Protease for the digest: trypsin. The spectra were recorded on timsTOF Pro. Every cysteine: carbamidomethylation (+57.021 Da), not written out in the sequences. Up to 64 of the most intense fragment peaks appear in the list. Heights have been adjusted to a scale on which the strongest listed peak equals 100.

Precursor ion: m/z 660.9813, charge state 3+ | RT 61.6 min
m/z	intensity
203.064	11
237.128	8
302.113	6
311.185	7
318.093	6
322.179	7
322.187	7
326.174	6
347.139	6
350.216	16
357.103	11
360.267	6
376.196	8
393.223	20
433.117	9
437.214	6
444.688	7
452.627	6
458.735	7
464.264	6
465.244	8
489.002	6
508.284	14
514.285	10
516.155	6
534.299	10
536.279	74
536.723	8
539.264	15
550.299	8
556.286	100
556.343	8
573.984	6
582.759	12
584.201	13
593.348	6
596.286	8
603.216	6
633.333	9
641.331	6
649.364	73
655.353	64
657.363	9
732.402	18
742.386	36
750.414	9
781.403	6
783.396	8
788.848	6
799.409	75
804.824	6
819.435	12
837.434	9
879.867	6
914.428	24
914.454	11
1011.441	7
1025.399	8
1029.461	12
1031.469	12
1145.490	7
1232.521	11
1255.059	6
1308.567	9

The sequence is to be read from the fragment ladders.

A precursor at m/z 660.9813 with charge 3+ means a neutral mass of 1979.922 Da.

y ions in order from the C-terminus, measured from water plus a proton (19.018):
y2 322.187: +303.169 = possibly F + R
y3 393.223: +71.036 = A
y4 556.286: +163.063 = Y
y5 655.353: +99.067 = V
y6 742.386: +87.033 = S
y7 799.409: +57.023 = G
y8 914.428: +115.019 = D
y9 1029.461: +115.033 = D
Delta (MH+ - last y): 951.47 = a stretch of undetermined residues

The b series goes from the N-terminus, and its starting value is a proton (1.007):
b ion 350.216: +349.209 = a stretch of undetermined residues
b ion 465.244: +115.028 = D
b ion 536.279: +71.035 = A
b ion 649.364: +113.085 = L/I
b ion 750.414: +101.050 = T
b ion 837.434: +87.020 = S

From b 837.434, y 1029.461 and the neutral mass: 115.04 = D

Reading, N- to C-terminus: [349.209]DALTSDDDGSVYA[303.169] (unresolved stretches are given as masses). Leu and Ile weigh the same, so both are written L.

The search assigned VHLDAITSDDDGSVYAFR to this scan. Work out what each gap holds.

Gap 349.209 -> VHL (349.211)
Gap 303.169 -> FR (303.170)
Its calculated mass is 1979.922 Da, and the precursor gives 1979.922.

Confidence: 0.99
Fragment annotation: y4 556.286, y7 799.409, b5 536.279, b6 649.364, y5 655.353, y6 742.386, y8 914.428, y3 393.223, b7-18 732.402, b3 350.216, y4-17 539.264, a5 508.284, b8-18 819.435, y9 1029.461, b11-18^2 582.759, int SD 203.064, b8 837.434, b13-18 1308.567, b7 750.414, int SDDD 433.117, y3-17 376.196, b4 465.244, y2 322.187, y9-18 1011.441, y7-18 781.403, int HLDA 437.214, int SDD 318.093